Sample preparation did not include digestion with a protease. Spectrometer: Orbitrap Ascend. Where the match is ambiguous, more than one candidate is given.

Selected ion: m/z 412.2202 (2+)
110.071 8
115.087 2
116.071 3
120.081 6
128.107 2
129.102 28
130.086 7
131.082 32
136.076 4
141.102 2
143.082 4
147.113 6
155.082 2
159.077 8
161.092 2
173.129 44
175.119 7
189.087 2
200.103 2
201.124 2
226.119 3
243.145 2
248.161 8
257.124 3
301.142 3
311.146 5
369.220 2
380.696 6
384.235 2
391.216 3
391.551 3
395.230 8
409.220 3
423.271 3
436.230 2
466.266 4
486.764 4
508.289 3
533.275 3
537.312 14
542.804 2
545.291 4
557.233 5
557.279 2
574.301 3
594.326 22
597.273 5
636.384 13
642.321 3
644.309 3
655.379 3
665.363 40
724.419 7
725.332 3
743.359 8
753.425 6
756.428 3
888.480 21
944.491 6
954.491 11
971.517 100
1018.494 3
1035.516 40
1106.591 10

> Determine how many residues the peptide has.
It has 9 residues.

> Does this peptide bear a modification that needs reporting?
Nope.

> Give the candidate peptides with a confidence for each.
SAAGAAFTK
Estimated confidence: 99%
Alternatives: -

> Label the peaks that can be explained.
120.081: F immonium
129.102: y1-H2O
130.086: y1-NH3
131.082: a2
147.113: y1
159.077: b2
200.103: int. AAG
248.161: y2
395.230: y3
466.266: y4
594.326: y6
665.363: y7

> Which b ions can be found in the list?
b2.

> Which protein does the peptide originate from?
BPTF-associated chromatin complex component 1 (BACC1, Q8IXM2), residues 13 to 21.

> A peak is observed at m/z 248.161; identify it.
The peak at m/z 248.161 comes from y2, that is, the last 2 residues (TK), charge 1+.